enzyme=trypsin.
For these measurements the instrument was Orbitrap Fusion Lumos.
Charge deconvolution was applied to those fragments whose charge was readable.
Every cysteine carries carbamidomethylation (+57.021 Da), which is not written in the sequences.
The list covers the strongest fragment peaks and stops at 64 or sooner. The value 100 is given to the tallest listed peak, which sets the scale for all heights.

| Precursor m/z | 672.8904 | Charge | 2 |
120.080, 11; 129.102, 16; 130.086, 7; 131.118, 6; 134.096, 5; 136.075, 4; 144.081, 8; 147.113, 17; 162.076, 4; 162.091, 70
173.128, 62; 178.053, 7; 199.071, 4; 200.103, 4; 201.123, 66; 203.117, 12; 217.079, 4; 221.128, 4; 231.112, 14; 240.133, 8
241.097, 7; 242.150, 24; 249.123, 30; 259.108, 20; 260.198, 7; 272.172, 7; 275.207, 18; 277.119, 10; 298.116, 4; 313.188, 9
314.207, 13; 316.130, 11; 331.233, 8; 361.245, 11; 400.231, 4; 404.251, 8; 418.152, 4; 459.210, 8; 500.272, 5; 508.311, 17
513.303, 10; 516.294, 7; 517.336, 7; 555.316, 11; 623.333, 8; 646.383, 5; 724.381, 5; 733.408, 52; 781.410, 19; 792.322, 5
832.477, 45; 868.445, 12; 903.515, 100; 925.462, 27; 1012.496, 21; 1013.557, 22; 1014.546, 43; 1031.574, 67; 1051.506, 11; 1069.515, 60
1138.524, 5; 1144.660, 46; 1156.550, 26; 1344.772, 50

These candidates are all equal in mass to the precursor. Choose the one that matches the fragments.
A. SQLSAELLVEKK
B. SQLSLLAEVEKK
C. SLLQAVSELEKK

The answer is C, SLLQAVSELEKK. b and y ions that find a matching peak: 3 for A, 3 for B and 14 for C.

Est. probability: 0.99
Annotated peaks: 147.113 is y1, 275.207 is y2, 404.251 is y3, 517.336 is y4, 646.383 is y5, 733.408 is y6, 832.477 is y7, 903.515 is y8, 1031.574 is y9, 516.294 is y9^2+, 1144.660 is y10, 201.123 is b2, 314.207 is b3, 513.303 is b5, 129.102 is y1-H2O, 130.086 is y1-NH3, 1013.557 is y9-H2O, 1014.546 is y9-NH3, 173.128 is a2, 1344.772 is parent, 200.103 is internal QA, 242.150 is internal LQ, 313.188 is internal LQA, 459.210 is internal SELE, 500.272 is internal ELEK